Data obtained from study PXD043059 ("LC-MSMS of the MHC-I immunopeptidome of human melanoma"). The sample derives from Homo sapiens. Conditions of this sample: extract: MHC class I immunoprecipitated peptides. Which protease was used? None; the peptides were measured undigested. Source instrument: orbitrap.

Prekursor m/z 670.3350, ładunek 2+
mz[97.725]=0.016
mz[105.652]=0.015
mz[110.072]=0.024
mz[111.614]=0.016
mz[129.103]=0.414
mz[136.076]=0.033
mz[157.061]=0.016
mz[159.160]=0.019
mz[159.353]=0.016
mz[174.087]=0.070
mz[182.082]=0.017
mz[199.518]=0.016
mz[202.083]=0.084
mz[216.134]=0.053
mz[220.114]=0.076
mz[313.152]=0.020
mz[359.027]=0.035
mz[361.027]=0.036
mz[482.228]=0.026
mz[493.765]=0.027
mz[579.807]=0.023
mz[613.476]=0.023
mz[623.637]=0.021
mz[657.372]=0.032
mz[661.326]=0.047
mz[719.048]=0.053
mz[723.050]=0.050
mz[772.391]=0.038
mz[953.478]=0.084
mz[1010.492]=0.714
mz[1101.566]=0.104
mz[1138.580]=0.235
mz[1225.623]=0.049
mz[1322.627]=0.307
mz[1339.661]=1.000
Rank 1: NSKGSDRIKDGY (0.99)
Mods: none; Chemical formula: C55H90N18O21; Calculated mass: 1338.6528 Da; Mass error: +2.0 ppm; Bonds covered: 8 of 11; Protein match: Protein FAM216A (FAM216A, Q8WUB2); Organism: Homo sapiens; Precursor neutral mass: 1338.655 Da
Peak assignments:
  182.082 y1
  482.228 y4
  953.478 y8
  1010.492 y9
  1138.580 y10
  1225.623 y11
  202.083 b2
  493.765 b9++
  1101.566 b10
  579.807 b11++
  313.152 b3-NH3
  174.087 a2
  661.326 precursor-H2O++
  1339.661 precursor
  216.134 internal-SK
  136.076 Y immonium